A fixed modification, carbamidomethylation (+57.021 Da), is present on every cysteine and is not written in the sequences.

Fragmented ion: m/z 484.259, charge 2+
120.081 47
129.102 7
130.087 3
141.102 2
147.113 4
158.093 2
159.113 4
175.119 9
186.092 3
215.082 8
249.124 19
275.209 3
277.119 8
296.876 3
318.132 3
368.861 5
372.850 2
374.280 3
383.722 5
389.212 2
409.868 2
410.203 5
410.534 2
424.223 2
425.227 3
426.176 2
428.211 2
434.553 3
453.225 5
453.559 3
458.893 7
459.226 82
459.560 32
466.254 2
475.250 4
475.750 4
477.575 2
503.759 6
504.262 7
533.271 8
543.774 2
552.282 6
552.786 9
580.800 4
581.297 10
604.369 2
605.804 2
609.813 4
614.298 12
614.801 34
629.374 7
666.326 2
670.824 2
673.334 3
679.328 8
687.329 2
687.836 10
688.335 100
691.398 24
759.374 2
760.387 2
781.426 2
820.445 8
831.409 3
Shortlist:
  FESTEVKK 99%
Modified residues: none; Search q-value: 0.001; Measured neutral mass: 966.503 Da
Peaks accounted for:
147.113: y1 +K
275.209: y2 +K
374.280: y3 +V
604.369: y5 +TE
691.398: y6 +S
820.445: y7 +E
277.119: b2 +FE
129.102: y1-H2O
130.087: y1-NH3
249.124: a2
475.250: precursor-H2O^2
475.750: precursor-NH3^2
318.132: internal-EST
120.081: imm F

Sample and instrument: Enzyme: trypsin. MS2 spectra: HCD, acquired on LTQ Orbitrap Elite.